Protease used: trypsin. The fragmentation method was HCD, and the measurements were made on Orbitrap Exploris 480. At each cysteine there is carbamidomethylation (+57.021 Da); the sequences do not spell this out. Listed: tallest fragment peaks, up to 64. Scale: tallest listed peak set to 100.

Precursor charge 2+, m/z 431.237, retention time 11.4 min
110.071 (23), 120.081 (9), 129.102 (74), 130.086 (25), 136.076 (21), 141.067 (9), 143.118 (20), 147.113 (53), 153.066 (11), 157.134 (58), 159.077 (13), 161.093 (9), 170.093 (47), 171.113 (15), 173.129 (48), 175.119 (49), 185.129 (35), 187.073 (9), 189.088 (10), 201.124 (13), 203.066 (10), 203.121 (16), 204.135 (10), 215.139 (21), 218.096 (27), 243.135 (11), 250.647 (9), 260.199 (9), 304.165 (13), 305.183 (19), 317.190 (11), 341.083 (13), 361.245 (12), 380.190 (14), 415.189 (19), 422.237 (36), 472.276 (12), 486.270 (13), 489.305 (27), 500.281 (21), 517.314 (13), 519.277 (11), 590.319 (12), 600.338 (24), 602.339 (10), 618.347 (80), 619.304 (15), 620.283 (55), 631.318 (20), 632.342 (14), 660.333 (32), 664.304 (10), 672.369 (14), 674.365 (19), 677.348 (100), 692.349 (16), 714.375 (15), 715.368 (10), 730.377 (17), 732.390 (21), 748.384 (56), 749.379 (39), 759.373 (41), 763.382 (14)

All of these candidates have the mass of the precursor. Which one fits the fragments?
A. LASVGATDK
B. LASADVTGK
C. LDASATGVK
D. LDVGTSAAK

Choice B, LASADVTGK. b and y ions with a match: 7 for A, 9 for B, 3 for C and 3 for D.

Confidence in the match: confident
Peak assignments: 677.35 y7 | 129.10 y1-18 | 157.13 a2 | 748.38 y8 | 147.11 y1 | 422.24 prec-18^2+ | 185.13 b2 | 130.09 y1-17 | 305.18 y3 | 730.38 y8-18 | 590.32 y6 | 519.28 y5 | 715.37 b8 | 204.14 y2